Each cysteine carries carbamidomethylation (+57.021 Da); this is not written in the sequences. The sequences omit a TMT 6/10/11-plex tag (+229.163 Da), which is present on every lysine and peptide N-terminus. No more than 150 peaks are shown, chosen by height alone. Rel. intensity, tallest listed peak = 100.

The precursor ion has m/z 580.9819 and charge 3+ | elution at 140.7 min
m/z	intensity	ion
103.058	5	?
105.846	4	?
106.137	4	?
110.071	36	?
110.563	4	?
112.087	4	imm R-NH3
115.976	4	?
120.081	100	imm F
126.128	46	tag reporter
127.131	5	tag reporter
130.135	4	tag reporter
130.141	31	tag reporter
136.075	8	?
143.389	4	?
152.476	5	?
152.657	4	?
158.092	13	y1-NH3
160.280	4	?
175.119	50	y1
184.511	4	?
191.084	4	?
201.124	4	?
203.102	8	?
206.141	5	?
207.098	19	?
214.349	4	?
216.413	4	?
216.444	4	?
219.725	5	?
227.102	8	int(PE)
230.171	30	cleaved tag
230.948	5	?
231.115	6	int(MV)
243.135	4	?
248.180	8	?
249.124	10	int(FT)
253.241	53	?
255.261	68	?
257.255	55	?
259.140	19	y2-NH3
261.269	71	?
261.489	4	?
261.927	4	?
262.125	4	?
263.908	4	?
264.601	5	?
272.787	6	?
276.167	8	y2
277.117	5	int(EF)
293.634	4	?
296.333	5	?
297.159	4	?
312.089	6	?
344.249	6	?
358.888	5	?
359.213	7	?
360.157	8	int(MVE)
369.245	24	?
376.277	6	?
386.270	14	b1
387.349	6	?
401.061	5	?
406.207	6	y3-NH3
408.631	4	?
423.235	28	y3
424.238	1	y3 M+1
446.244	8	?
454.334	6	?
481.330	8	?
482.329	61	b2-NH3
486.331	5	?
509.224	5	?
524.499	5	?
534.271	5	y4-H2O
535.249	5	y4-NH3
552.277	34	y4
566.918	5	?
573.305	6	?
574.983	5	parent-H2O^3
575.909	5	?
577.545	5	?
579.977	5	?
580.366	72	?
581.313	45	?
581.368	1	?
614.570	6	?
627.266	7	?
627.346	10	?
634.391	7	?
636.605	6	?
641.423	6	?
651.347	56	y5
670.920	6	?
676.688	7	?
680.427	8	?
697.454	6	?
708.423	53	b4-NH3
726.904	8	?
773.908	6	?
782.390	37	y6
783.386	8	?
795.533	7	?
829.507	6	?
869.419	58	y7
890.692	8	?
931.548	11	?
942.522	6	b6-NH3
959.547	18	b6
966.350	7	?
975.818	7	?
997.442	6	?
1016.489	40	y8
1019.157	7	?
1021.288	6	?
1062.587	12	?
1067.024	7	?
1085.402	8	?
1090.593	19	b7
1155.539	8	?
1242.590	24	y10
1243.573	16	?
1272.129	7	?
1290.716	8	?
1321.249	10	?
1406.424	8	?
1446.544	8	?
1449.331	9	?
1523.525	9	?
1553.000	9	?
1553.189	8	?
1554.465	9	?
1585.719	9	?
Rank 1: RIPEFSMVEFTR [99%]
Elemental formula: C76[13C]4H126N19[15N]O21S; Theoretical neutral mass: 1739.9232 Da; Precursor mass error: +0.4 ppm; Share of listed intensity explained: 45%; Bond coverage: 10 of 11; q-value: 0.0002; Taxon: Mytilus galloprovincialis; Order not fixed by the main ion series: P3-E4

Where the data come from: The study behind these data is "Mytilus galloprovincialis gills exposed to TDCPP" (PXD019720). Taxonomy: Mytilus galloprovincialis. Experimental condition: run type: fraction series; material: gills; mixed conditions: control, solvent control (acetone) and TDCPP 10 µg/L at 7 and 28 days; extract: high pH reversed-phase peptide fraction; fraction: fraction 7. Proteolysis: trypsin. Instrument for these spectra: LTQ Orbitrap Elite.